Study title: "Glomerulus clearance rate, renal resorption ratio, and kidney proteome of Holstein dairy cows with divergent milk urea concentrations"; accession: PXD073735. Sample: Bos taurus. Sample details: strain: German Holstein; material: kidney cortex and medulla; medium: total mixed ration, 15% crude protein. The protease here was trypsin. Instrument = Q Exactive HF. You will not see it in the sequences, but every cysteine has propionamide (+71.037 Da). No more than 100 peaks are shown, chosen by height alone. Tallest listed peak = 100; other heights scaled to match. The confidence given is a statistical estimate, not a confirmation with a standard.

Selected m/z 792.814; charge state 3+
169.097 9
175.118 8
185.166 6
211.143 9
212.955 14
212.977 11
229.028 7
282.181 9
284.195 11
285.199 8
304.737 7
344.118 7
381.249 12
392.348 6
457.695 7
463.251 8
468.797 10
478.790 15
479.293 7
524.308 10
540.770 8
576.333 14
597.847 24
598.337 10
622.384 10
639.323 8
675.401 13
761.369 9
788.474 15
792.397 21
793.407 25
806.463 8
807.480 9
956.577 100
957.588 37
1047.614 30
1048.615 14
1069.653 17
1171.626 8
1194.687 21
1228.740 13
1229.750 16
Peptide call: LPLVQAPSLQFLIPALVLTSQK
ID confidence: very strong, 99%
Modifications: none
Chemical formula: C113H190N26O29
Theoretical neutral mass: 2375.4192 Da
Backbone bonds with an ion: 11 of 21
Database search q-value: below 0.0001
Protein's organism: Bos taurus
Measured neutral mass: 2375.420 Da
Residues the ladder does not order: L1-P2, L3-A6, P7-S8, L9-Q10, P14-A15, T19-K22
Fragment assignments:
463.251,y4
576.333,y5 +L
675.401,y6 +V
788.474,y7 +L
956.577,y9 +PA
478.790,y9^2
1069.653,y10 +I
211.143,b2 +LP
622.384,b6
806.463,b8 +PS
1047.614,b10 +LQ
1194.687,b11 +F
169.097,internal-AP
282.181,internal-IPA
284.195,internal-ALV
381.249,internal-PALV
479.293,y9^2 13C
957.588,y9 13C
1048.615,b10 13C